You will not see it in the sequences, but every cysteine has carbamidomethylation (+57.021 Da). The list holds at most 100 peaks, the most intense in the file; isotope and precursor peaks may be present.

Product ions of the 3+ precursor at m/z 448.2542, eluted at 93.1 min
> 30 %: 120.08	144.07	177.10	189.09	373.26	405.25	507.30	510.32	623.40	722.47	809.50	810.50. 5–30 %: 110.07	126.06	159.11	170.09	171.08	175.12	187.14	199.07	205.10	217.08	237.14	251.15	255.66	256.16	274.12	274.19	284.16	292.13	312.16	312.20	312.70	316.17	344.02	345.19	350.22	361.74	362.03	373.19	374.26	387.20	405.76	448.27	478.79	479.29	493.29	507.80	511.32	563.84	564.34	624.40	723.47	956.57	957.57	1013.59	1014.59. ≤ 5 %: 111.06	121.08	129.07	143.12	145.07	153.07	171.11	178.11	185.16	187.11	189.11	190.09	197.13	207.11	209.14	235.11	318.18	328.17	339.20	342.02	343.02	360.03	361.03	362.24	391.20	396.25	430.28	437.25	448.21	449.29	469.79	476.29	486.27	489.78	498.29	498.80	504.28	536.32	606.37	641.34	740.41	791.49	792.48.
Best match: DTLGFSVLHVVR
Chance of being right: 0.99
Molecular formula: C61H99N17O17
Precursor mass error: +0.2 ppm
Explained intensity: 83%
Species: Mycobacterium tuberculosis
Neutral mass: 1341.741 Da
Fragment matches:
110.07: imm H
120.08: imm F
121.08: imm F 13C
143.12: internal-LG-CO
159.11: internal-SV-CO
171.11: internal-LG
175.12: y1
177.10: internal-GF-CO
178.11: internal-GF-CO 13C
187.11: internal-SV
189.09: a2
190.09: a2 13C
199.07: b2-H2O
205.10: internal-GF
207.11: internal-FS-CO
209.14: internal-HV-CO
217.08: b2
235.11: internal-FS
237.14: internal-HV
251.15: internal-LH
255.66: y4++
256.16: y4++ 13C
274.12: internal-GFS-H2O
274.19: y2
292.13: internal-GFS
312.16: b3-H2O
312.20: y5++
312.70: y5++ 13C
318.18: internal-LGF
350.22: internal-VLH
361.74: y6++
362.24: y6++ 13C
373.26: y3
374.26: y3 13C
391.20: internal-GFSV
396.25: y7-H2O++
405.25: y7++
405.76: y7++ 13C
437.25: internal-SVLH
449.29: internal-VLHV
469.79: y8-H2O++
478.79: y8++
479.29: y8++ 13C
493.29: y4-NH3
498.29: y9-H2O++
498.80: y9-H2O++ 13C
507.30: y9++
507.80: y9++ 13C
510.32: y4
511.32: y4 13C
563.84: y10++
564.34: y10++ 13C
606.37: y5-NH3
623.40: y5
624.40: y5 13C
722.47: y6
723.47: y6 13C
791.49: y7-H2O
792.48: y7-NH3
809.50: y7
810.50: y7 13C
956.57: y8
957.57: y8 13C
1013.59: y9
1014.59: y9 13C

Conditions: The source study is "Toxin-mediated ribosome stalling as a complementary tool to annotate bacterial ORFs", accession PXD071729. Species: Mycobacterium tuberculosis H37Rv. Digested with trypsin. Mass spectrometer: Orbitrap Eclipse.